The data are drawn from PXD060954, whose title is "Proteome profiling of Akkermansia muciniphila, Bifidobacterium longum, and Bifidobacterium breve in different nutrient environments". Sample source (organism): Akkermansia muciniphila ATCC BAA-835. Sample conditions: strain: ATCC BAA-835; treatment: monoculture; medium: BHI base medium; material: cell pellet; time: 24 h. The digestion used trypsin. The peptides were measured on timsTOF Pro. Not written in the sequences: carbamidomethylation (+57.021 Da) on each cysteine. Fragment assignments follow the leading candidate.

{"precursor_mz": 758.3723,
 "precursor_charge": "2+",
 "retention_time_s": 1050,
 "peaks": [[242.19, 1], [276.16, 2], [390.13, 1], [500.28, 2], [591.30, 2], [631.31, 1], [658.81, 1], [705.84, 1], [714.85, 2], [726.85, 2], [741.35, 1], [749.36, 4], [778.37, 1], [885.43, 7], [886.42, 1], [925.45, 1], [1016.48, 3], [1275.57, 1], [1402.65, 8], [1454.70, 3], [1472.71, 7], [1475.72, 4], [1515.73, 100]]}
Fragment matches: 276.16: y2 +EK | 591.30: y5 +TVD | 885.43: y7 +FF | 1016.48: y8 +M | 1402.65: y11 +KEE | 242.19: b2 +LK | 500.28: b4 +EE | 631.31: b5 +M | 778.37: b6 +F | 925.45: b7 +F | 749.36: precursor-H2O 2+ | 1515.73: precursor | 390.13: int EEM
Peptide candidates:
- LKEEMFFTVDEK, 99%
Formula: C69H106N14O22S; Theoretical neutral mass: 1514.7327 Da; Error: -1.7 ppm; Share of listed intensity explained: 84%; Cleavages seen: 7 of 11; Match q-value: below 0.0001; Protein: Protein translocase subunit SecA (secA, B2UPV6); Position in protein: 406-417; Species: Akkermansia muciniphila; Neutral mass: 1514.730 Da; Order not shown by the fragments: T8-D10, E11-K12